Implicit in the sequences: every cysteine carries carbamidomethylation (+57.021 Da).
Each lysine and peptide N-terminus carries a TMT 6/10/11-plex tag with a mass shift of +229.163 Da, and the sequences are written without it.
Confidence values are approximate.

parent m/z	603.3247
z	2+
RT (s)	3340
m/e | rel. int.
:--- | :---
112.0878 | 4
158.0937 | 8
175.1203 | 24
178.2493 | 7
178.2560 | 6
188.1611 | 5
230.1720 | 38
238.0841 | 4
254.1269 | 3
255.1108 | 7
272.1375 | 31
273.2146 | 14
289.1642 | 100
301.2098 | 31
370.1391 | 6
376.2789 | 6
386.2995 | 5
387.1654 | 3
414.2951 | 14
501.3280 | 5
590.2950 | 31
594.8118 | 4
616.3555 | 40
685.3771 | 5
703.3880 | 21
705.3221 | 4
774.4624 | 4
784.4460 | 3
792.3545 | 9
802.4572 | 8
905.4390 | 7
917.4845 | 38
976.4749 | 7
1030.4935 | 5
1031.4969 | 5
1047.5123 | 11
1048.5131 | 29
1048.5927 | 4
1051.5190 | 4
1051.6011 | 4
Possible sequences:
1. AISDSVDNR (prob. 0.99)
Molecular formula: C46[13C]4H85N14[15N]O19 | Theoretical neutral mass: 1204.6251 Da | Matched intensity: 80% | Organism: Desulfitobacterium hafniense
Annotation: {"y2": 289.16, "b4": 616.36, "tag ion": 230.17, "b7": 917.48, "y2-NH3": 272.14, "y5": 590.30, "b1": 301.21, "y1": 175.12, "b5": 703.39, "a1": 273.21, "b2": 414.30, "y7": 792.35, "b6": 802.46, "y1-NH3": 158.09, "y8": 905.44, "b5-H2O": 685.38, "b3": 501.33, "a2": 386.30, "a6": 774.46, "parent-NH3++": 594.81, "y6": 705.32, "imm R-NH3": 112.09, "b6-H2O": 784.45, "y3-NH3": 387.17}

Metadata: Species: Desulfitobacterium hafniense DCB-2. The sample: strain: DCB-2; material: cells; extract: OFF-Gel peptide fraction; fraction: 01. Protein cleavage by trypsin. Instrument: Orbitrap Fusion Lumos; fragmentation: HCD.